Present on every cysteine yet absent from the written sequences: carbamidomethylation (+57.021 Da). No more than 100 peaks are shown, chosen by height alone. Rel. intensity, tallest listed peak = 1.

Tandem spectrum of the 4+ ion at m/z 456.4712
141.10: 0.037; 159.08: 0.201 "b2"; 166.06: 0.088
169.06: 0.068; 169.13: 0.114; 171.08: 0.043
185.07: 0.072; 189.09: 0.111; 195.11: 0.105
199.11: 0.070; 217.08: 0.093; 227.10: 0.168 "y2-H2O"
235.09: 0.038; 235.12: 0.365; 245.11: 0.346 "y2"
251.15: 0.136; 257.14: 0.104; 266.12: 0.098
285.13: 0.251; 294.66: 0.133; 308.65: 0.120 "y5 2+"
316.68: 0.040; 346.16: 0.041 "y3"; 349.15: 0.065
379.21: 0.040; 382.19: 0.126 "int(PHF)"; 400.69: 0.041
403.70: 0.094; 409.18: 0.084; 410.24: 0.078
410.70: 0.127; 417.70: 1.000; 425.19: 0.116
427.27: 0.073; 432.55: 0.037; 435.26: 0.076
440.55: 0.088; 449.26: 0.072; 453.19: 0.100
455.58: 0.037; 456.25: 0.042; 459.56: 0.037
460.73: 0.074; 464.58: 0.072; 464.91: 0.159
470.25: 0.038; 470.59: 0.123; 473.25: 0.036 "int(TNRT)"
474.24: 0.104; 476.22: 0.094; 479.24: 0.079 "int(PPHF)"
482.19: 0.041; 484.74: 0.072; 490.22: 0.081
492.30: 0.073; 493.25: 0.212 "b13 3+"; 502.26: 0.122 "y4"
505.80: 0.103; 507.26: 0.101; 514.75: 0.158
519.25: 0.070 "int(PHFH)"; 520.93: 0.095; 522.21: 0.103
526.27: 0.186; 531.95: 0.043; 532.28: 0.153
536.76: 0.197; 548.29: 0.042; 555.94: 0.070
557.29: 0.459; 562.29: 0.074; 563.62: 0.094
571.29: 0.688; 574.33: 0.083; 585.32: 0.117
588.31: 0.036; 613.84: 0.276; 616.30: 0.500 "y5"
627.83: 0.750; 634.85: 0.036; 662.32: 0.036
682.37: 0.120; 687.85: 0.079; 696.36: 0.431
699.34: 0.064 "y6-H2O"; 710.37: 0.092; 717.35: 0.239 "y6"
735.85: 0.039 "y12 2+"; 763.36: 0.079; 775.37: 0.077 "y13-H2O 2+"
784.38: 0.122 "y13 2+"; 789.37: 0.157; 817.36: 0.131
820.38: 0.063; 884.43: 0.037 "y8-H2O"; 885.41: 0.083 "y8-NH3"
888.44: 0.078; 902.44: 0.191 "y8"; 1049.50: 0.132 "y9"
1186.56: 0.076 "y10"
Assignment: SAPPHFHFGQTNRTPE (99%)
Formula: C81H115N25O24
Calculated monoisotopic mass: 1821.8547 Da
Precursor error: +0.6 ppm
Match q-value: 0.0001
Order not shown by the fragments: S1-A2, H5-F6, G9-Q10, P15-E16

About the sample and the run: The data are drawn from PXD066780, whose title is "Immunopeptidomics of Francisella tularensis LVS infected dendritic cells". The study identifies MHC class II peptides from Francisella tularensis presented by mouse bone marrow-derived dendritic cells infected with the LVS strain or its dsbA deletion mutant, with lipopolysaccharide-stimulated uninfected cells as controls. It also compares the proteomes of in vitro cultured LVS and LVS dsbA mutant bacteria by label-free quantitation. No digest: the peptides were measured without adding a protease. Acquired on Q Exactive.